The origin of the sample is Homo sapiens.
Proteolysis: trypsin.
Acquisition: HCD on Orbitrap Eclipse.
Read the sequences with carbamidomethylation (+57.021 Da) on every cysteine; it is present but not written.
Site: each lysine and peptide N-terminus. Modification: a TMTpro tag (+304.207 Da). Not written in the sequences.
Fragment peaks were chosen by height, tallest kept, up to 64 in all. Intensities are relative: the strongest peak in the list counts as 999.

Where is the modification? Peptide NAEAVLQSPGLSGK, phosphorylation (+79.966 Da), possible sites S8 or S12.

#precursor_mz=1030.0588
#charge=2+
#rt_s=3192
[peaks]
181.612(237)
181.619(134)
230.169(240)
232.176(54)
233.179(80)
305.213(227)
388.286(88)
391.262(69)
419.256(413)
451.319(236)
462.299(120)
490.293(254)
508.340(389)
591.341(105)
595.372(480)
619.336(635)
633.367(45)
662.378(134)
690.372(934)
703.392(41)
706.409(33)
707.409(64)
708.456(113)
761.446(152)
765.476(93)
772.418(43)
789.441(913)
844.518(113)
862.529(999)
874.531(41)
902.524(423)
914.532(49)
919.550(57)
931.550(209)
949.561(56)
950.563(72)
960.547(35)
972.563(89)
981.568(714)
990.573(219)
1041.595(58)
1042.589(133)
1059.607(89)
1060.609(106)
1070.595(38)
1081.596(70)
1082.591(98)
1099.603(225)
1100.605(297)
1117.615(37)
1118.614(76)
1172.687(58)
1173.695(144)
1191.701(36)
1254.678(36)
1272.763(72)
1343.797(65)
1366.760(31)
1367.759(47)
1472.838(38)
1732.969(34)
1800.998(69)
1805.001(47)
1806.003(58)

S8 is the site: NAEAVLQS[Phospho]PGLSGK. Compatible with y3 at 595.372, y4 at 708.456 and y6 at 862.529: S8. Not compatible: S12.

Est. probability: 99%
Fragment annotation: 451.319 is y1 | 508.340 is y2 | 595.372 is y3 | 708.456 is y4 | 765.476 is y5 | 862.529 is y6 | 419.256 is b1 | 490.293 is b2 | 619.336 is b3 | 690.372 is b4 | 789.441 is b5 | 902.524 is b6 | 844.518 is y6-H2O | 931.550 is y7-H3PO4 | 1059.607 is y8-H3PO4 | 1172.687 is y9-H3PO4 | 772.418 is b5-NH3 | 1099.603 is b8-H3PO4 | 1366.760 is b11-H3PO4 | 391.262 is a1 | 462.299 is a2 | 591.341 is a3 | 662.378 is a4 | 761.446 is a5 | 874.531 is a6 | 305.213 is tag ion | 1060.609 is y8-H3PO4 isotope | 1100.605 is b8-H3PO4 isotope | 1367.759 is b11-H3PO4 isotope